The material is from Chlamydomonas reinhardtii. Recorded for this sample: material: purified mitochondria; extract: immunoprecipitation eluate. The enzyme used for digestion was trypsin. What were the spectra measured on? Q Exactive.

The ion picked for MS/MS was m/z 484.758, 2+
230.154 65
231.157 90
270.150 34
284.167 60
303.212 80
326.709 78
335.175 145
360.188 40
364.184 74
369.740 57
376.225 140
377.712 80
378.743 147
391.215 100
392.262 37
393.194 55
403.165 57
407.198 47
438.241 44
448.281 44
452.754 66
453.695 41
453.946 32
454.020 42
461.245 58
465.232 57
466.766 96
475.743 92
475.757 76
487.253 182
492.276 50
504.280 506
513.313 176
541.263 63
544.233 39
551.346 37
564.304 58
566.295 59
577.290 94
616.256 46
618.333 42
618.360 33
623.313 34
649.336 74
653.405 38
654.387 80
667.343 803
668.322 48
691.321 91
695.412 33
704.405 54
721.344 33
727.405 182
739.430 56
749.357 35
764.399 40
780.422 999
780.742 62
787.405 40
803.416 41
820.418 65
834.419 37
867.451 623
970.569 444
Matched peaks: 376.23 is y(3) | 504.28 is y(4) | 667.34 is y(5) | 780.42 is y(6) | 867.45 is y(7) | 465.23 is b(4) | 721.34 is b(6) | 230.15 is y(2)-H2O | 487.25 is y(4)-NH3 | 649.34 is y(5)-H2O | 475.76 is p-H2O 2+ | 364.18 is int. SLY
Candidates, best first:
#1 TSLYQQTK | 99%
Modified residues: none
Formula: C42H69N11O15
Cleavages seen: 6 of 7
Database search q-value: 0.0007
Measured neutral mass: 967.501 Da
Order not shown by the fragments: T7-K8